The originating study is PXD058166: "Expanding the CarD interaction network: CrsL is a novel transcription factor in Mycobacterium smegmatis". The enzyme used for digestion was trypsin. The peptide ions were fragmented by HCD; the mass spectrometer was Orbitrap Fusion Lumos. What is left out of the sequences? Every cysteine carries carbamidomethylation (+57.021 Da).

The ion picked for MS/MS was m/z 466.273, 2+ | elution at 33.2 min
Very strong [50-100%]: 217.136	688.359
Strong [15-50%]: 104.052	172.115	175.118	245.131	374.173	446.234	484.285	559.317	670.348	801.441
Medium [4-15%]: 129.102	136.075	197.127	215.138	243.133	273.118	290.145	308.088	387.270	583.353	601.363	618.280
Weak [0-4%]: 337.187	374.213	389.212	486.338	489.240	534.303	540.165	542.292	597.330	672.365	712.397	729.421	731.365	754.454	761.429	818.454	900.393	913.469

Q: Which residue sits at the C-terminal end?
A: It is arginine (R).

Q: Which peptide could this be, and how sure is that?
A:
* KIMLGVDR, probability 99%

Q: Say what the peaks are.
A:
- 104.052: Imm-M
- 175.118: y1
- 273.118: y2-NH3
- 290.145: y2
- 389.212: y3
- 446.234: y4
- 542.292: y5-NH3
- 559.317: y5
Further peaks fit a co-eluting peptide: RLVDVSQDVIVR/3 at m/z 466.94, with y3 387.270, b4 484.285, y4 486.338, b5 583.353, y5 601.363, y6 729.421, b8 913.469